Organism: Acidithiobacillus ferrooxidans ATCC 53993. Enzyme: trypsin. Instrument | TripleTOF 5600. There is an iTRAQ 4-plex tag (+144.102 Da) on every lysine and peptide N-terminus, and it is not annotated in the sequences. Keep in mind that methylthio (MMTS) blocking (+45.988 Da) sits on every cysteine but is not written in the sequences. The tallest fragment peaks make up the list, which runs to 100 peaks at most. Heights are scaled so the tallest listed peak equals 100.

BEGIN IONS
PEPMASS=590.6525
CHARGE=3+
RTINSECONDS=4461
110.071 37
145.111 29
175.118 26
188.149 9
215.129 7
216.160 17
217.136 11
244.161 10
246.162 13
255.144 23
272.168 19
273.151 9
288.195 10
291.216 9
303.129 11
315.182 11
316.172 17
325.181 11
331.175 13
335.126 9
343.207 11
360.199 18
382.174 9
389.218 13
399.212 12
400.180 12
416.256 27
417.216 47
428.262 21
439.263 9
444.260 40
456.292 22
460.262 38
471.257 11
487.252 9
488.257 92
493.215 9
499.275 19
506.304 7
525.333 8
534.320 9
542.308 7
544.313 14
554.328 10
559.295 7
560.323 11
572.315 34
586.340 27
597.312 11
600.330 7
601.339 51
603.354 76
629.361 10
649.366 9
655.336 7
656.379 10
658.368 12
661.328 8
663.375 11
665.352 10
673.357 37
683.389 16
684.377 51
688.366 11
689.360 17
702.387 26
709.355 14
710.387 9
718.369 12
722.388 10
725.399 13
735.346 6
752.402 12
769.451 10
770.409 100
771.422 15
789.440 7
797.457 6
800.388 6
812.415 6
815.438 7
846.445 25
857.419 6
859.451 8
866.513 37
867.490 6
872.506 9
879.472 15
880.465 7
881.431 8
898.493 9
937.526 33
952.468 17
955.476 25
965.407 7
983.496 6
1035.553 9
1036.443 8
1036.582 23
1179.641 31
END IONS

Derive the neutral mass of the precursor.
Evaluating 3 × (m/z − 1.00728) gives 1768.936 Da.

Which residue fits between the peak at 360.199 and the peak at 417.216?
The two peaks differ by 57.017; this matches glycine (G), residue mass 57.021.

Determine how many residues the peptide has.
It contains 18 residues.

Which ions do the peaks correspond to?
y1 175.118; y2 272.168; y4 428.262; y6 586.340; y7 673.357; y8 770.409; y10 955.476; b3 360.199; b4 417.216; b5 488.257; b6 601.339; b7 702.387; b9 872.506; y2-NH3 255.144; y7-H2O 655.336; y8-H2O 752.402; y9-H2O 880.465; y9-NH3 881.431; b4-H2O 399.212; b7-H2O 684.377; b8-H2O 797.457; a1 188.149; a5 460.262; SSAG internal 303.129; QPSS internal 400.180

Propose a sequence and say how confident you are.
* AGSGALTLGQPSSAGVPR | 0.99

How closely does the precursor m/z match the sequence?
Error -11.1 ppm vs. calculated m/z 590.6591.

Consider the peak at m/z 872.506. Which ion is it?
m/z 872.506 corresponds to b9, i.e. the first 9 residues (AGSGALTLG), charge 1+.